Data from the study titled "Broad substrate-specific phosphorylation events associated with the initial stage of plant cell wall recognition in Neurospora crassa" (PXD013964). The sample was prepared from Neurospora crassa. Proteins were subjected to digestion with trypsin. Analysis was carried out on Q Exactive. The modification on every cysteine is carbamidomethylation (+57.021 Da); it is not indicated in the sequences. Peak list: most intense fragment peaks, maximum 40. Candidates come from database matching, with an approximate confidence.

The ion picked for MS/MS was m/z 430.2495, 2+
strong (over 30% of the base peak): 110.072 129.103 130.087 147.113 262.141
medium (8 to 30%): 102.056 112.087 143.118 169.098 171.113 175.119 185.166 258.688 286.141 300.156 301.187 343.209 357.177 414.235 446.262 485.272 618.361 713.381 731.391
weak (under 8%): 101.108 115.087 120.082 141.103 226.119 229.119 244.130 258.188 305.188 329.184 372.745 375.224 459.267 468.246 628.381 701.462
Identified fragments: y1-H2O = 129.103 | y1-NH3 = 130.087 | y2 = 262.141 | y1 = 147.113 | y7 = 731.391 | internal GIDA = 357.177 | internal GID = 286.141 | y4 = 446.262 | b5 = 485.272 | internal IDA = 300.156 | b2-NH3 = 169.098 | b4 = 414.235 | b7 = 713.381 | y2-H2O = 244.130 | y3 = 375.224 | a1 = 101.108 | b5-NH3 = 468.246
Best match: KGIDAIDK (99%)
Elemental formula: C37H66N10O13 | Error: +3.9 ppm | Matched intensity: 60% | Backbone bonds with an ion: 5 of 7 | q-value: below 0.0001 | Taxon: Neurospora crassa | Observed mass: 858.484 Da